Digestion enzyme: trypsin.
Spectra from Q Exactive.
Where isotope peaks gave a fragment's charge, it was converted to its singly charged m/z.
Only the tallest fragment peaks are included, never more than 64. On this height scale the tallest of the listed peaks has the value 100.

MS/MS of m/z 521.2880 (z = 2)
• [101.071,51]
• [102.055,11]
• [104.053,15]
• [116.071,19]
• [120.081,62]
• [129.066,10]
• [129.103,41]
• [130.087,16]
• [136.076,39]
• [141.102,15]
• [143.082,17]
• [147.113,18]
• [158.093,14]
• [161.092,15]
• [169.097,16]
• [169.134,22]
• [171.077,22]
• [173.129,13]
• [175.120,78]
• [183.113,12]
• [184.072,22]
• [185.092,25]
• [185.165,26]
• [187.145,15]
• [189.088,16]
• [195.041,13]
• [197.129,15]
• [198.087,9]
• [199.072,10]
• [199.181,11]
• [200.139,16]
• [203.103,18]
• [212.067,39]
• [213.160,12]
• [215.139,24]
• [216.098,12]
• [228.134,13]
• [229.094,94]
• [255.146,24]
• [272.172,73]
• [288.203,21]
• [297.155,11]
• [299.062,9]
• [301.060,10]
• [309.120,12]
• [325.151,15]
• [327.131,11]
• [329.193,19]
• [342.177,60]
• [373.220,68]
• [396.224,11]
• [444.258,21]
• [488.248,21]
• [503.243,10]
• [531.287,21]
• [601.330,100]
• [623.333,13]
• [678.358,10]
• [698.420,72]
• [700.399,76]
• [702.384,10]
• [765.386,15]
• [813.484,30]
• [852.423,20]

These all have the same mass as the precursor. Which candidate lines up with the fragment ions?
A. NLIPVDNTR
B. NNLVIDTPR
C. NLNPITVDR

Pick B, NNLVIDTPR. A count of matched b and y ions gives 2 for A, 9 for B and 4 for C.

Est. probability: 99%
Marked peaks:
mz,ion
175.120,y1+
272.172,y2+
373.220,y3+
488.248,y4+
601.330,y5+
700.399,y6+
813.484,y7+
229.094,b2+
342.177,b3+
158.093,y1-NH3+
255.146,y2-NH3+
212.067,b2-NH3+
325.151,b3-NH3+
185.165,LV-CO internal
200.139,NL-CO internal
213.160,LV internal
228.134,NL internal